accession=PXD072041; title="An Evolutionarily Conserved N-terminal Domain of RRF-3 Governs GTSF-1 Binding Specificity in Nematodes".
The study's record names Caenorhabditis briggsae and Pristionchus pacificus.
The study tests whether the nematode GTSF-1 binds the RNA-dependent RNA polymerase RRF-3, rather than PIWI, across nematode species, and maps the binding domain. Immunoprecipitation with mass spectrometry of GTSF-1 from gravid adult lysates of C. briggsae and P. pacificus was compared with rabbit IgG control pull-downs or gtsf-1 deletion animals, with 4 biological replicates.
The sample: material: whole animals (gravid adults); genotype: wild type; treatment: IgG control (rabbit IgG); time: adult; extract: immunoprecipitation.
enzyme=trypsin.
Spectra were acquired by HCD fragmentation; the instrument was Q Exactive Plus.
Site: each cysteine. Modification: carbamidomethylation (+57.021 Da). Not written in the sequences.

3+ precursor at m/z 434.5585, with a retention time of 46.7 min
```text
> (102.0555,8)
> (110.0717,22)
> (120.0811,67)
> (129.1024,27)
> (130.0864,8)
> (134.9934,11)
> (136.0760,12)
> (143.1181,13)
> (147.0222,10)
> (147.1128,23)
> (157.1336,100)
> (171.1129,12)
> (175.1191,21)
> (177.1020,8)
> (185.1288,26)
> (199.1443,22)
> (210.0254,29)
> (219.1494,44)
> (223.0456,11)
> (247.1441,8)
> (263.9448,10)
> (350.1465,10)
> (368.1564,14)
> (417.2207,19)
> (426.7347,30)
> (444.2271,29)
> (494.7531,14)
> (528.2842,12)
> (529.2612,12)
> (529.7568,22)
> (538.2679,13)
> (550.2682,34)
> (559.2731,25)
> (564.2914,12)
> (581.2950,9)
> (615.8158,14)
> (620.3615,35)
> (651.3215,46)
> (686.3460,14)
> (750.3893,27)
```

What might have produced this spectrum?
1) ALETHVSFGGQR - 0.99

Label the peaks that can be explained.
175.1191 y1+
417.2207 y4+
564.2914 y5+
651.3215 y6+
750.3893 y7+
444.2271 y8++
494.7531 y9++
559.2731 y10++
615.8158 y11++
185.1288 b2+
550.2682 y10-H2O++
157.1336 a2+
350.1465 int. ETH-H2O
368.1564 int. ETH
102.0555 immonium E
110.0717 immonium H
120.0811 immonium F

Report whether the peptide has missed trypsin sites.
Missed sites: 0.

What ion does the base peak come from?
Identity of m/z 157.1336: a2+ - the first 2 residues (AL), charge 1+, minus CO.

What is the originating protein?
histone acetyltransferase (WBGene00112219, A0A8R1YJM0, Pristionchus pacificus), residues 3441 to 3452.